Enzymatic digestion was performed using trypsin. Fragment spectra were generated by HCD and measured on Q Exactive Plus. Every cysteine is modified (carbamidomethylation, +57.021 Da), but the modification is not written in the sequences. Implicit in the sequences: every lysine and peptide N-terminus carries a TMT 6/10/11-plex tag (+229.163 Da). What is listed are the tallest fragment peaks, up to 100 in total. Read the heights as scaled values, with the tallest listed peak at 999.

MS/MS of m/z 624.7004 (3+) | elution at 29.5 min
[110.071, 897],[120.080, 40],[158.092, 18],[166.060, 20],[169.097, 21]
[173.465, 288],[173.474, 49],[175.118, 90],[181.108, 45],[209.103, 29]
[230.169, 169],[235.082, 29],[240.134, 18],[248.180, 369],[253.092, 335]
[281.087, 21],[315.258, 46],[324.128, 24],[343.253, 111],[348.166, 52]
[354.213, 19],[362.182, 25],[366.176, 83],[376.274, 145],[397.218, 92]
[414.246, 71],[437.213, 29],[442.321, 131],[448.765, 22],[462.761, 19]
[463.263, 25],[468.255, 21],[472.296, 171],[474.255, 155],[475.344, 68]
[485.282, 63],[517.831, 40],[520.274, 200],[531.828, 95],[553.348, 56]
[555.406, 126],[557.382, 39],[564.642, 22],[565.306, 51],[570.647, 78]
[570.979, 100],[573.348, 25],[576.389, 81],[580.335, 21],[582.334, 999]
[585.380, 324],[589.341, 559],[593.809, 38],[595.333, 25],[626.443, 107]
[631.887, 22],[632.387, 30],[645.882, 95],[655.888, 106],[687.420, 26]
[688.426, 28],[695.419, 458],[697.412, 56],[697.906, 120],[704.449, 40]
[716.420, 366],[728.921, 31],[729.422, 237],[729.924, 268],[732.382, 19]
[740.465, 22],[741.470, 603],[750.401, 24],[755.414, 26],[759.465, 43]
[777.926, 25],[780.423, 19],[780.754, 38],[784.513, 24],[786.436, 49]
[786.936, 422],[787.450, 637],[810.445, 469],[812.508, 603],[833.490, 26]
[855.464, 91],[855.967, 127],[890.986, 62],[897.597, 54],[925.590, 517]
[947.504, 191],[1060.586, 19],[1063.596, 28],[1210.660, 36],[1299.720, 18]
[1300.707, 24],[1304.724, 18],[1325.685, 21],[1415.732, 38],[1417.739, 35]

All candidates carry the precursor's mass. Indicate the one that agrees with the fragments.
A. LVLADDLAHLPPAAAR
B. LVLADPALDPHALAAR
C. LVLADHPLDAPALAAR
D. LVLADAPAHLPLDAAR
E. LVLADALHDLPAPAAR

LVLADALHDLPAPAAR, choice E. Matched b and y ions per candidate: 11 for A, 6 for B, 6 for C, 8 for D and 20 for E.

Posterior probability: 99%
Annotated peaks: 582.334: y6; 110.071: immonium H; 741.470: b5; 812.508: b6; 589.341: b9++; 925.590: b7; 810.445: y8; 695.419: y7; 253.092: int(HD); 729.924: b12++; 947.504: y9; 230.169: intact tag; 474.255: y9++; 442.321: b2; 555.406: b3; 343.253: b1; 626.443: b4; 531.828: b8++; 645.882: b10++; 397.218: y4-NH3; 175.118: y1; 366.176: int(LHD); 414.246: y4; 485.282: y5; 897.597: a7; 565.306: y6-NH3; 315.258: a1; 437.213: int(DALH); 784.513: a6; 580.335: b9-H2O++; 169.097: int(PA); 468.255: y5-NH3; 1060.586: y10; 240.134: int(APA); 158.092: y1-NH3